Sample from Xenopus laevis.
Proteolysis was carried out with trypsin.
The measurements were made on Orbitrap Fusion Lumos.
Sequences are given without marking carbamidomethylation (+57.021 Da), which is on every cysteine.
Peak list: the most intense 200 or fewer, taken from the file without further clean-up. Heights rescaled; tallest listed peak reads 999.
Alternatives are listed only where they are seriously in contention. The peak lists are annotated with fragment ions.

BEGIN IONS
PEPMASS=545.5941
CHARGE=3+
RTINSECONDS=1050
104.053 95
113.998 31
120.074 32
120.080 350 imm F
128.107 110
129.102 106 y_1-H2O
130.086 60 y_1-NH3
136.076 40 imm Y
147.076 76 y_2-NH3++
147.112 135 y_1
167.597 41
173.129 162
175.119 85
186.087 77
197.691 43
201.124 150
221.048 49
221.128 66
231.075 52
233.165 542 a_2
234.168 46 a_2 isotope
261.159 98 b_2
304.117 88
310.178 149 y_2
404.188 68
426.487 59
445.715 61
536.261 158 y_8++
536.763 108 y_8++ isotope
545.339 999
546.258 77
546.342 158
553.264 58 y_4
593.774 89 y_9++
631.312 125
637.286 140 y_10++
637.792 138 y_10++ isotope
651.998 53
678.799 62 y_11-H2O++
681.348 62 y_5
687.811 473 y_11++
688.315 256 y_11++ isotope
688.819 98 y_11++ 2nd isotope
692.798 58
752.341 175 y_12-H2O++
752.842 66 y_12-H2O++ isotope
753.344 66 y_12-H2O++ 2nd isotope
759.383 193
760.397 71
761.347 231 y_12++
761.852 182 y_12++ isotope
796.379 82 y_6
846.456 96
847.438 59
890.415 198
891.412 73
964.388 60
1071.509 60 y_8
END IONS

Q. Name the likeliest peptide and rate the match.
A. IFTSDFQDKNEYK - 99%